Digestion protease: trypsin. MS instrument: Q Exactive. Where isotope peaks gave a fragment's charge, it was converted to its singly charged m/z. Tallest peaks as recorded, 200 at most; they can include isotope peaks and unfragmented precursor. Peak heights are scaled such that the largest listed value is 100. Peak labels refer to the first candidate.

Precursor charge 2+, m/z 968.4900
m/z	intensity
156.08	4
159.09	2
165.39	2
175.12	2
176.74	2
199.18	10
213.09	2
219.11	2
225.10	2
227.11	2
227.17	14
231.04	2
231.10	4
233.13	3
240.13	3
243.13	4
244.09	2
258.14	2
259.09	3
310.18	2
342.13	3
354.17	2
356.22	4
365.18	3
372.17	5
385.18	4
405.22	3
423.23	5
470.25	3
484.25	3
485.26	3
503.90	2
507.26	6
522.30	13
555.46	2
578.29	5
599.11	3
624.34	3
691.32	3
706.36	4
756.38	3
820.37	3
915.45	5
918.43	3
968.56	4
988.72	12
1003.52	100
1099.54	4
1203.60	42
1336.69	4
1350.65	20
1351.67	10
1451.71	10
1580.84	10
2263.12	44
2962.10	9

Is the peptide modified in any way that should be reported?
Modifications to report: none.

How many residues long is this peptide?
Peptide length = 17 residues.

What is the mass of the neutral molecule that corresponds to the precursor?
Computed: 1934.965 Da. Method: (m/z − 1.00728) × 2.

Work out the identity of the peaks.
507.26 -> y4, 578.29 -> y5 +A, 706.36 -> y6 +Q, 1003.52 -> y9 +PSL, 1203.60 -> y11 +AE, 1451.71 -> y13 +TF, 227.17 -> b2 +IL, 356.22 -> b3 +E, 485.26 -> b4 +E, 199.18 -> a2, 213.09 -> internal-ET-H2O, 219.11 -> internal-FA, 231.10 -> internal-ET, 243.13 -> internal-LE, 259.09 -> internal-EE, 372.17 -> internal-LEE

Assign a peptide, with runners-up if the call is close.
ILEETFAEPSLQATQMK
Conf.: near certain, 99%

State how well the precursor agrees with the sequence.
Since the calculated m/z is 968.4902, the error works out to -0.2 ppm.